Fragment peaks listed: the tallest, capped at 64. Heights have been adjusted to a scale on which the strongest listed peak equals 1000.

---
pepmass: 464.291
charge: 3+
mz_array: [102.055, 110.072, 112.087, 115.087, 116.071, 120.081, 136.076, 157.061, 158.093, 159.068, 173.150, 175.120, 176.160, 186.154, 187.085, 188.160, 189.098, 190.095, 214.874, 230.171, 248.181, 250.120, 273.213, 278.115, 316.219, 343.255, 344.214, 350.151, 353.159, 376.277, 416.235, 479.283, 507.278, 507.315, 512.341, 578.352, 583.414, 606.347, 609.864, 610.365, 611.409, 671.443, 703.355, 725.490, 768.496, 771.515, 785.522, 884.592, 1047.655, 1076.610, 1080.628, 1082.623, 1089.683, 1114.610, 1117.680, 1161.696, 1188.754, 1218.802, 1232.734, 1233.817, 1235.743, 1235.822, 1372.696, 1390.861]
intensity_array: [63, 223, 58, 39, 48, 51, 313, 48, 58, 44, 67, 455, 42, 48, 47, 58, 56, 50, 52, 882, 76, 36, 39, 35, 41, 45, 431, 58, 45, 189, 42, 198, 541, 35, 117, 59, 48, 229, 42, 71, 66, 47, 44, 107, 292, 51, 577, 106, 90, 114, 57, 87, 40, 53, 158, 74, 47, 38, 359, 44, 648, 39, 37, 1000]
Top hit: (tmt)-NYVPGK(tmt)VR
Estimated confidence: confident
Formula: C58[13C]8H109N15[15N]2O15
Calculated mass: 1389.8498 Da
Intensity explained: 62%
Bonds covered: 5 of 7
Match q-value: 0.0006
From protein: Sorting nexin-12 (SNX12, Q9UMY4)
Organism: Homo sapiens
Precursor neutral mass: 1389.851 Da
Order not shown by the fragments: P4-K6
Fragment ions: 175.12 y1 +R; 785.52 y5; 884.59 y6 +V; 1047.66 y7 +Y; 344.21 b1 +(tmt)-N; 507.28 b2 +Y; 606.35 b3 +V; 1117.68 b6 +PGK(tmt); 158.09 y1-NH3; 671.44 y4-NH3; 768.50 y5-NH3; 316.22 a1; 479.28 a2; 578.35 a3; 1089.68 a6; 1390.86 p; 512.34 internal PGK(tmt); 611.41 internal VPGK(tmt); 112.09 immonium R-NH3; 136.08 immonium Y; 230.17 tag ion

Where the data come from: Species: Homo sapiens. Experimental condition: strain: iPSC line with NKX2-1 GFP and SFTPC tdTomato reporters; material: iPSC-derived alveolar epithelial type 2 cells; genotype: doxycycline-inducible KRAS G12D in AAVS1; extract: whole proteome; tmt mix: doxycycline vs vehicle. Proteins were digested with trypsin. For these measurements the instrument was Q Exactive HF-X. Charge deconvolution was applied to those fragments whose charge was readable.